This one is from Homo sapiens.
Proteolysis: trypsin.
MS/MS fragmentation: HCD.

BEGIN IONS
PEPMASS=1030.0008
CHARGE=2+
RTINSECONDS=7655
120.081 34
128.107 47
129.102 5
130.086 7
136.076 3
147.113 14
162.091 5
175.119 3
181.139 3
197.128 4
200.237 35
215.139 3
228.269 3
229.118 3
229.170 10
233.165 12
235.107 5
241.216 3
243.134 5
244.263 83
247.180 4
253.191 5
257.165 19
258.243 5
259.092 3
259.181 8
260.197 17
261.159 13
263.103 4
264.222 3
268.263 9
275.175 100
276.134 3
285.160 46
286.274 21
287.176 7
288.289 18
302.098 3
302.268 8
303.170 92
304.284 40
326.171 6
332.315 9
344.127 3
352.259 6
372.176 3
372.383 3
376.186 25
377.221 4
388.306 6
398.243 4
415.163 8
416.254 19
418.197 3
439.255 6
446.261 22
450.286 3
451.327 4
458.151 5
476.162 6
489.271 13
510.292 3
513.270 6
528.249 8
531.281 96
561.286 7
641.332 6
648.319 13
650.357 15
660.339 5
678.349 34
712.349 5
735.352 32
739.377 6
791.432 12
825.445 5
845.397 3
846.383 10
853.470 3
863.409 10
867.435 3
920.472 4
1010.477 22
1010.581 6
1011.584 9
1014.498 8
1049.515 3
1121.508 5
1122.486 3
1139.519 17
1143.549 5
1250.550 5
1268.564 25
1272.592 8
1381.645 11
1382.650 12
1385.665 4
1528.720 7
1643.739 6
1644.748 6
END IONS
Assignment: (ac)-LFLDFLEEFQSSDGEIK
Match confidence: 99%
Modified residues: acetylation on the N-terminus
Elemental formula: C95H139N19O32
Precursor error: +1.8 ppm
Cleavages seen: 14 of 16
Protein's organism: Homo sapiens
Neutral mass: 2057.987 Da
Order not shown by the fragments: L1-F2, G14-E15
Fragment ions: 147.113 is y1, 260.197 is y2, 446.261 is y4, 561.286 is y5, 648.319 is y6, 735.352 is y7, 863.409 is y8, 1010.477 is y9, 1139.519 is y10, 1268.564 is y11, 1381.645 is y12, 1528.720 is y13, 1643.739 is y14, 303.170 is b2, 416.254 is b3, 531.281 is b4, 678.349 is b5, 791.432 is b6, 920.472 is b7, 1049.515 is b8, 129.102 is y1-H2O, 130.086 is y1-NH3, 845.397 is y8-H2O, 846.383 is y8-NH3, 1121.508 is y10-H2O, 1122.486 is y10-NH3, 1250.550 is y11-H2O, 285.160 is b2-H2O, 398.243 is b3-H2O, 513.270 is b4-H2O, 660.339 is b5-H2O, 128.107 is a1, 275.175 is a2, 650.357 is a5, 215.139 is LE-CO internal, 229.118 is LD internal, 233.165 is FL-CO internal, 235.107 is DF-CO internal, 243.134 is LE internal, 259.092 is EE internal, 261.159 is FL internal, 263.103 is DF internal, 276.134 is FQ internal, 302.098 is DGE internal, 372.176 is LEE internal, 376.186 is FLD internal, 489.271 is LDFL internal, 120.081 is immonium F, 1382.650 is y12 isotope, 1644.748 is y14 isotope